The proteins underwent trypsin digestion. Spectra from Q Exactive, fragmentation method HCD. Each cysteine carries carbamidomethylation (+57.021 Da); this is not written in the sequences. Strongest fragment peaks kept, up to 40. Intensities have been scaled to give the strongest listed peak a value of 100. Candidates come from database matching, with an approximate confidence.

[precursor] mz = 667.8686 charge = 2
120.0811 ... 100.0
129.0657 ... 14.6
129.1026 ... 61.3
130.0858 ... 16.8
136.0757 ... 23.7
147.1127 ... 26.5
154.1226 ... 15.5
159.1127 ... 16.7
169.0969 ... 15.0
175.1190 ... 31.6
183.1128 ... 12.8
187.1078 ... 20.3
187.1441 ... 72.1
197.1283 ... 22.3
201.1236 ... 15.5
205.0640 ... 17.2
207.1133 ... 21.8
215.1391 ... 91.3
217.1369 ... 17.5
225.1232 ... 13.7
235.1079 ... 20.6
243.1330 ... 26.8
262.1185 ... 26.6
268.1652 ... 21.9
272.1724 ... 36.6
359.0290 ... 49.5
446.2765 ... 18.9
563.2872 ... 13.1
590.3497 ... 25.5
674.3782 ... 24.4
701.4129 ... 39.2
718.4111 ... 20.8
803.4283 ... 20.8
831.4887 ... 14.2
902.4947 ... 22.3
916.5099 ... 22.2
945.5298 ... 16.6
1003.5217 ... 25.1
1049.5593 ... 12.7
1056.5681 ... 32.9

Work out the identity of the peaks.
  147.1127 y1 +K
  590.3497 y6
  718.4111 y7 +Q
  831.4887 y8 +I
  945.5298 y9 +N
  243.1330 b2 +EI
  129.1026 y1-H2O
  130.0858 y1-NH3
  201.1236 y2-NH3
  225.1232 b2-H2O
  215.1391 a2
  120.0811 Imm-F

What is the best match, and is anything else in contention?
1. EIFNIQTSALAK (prob. 99%)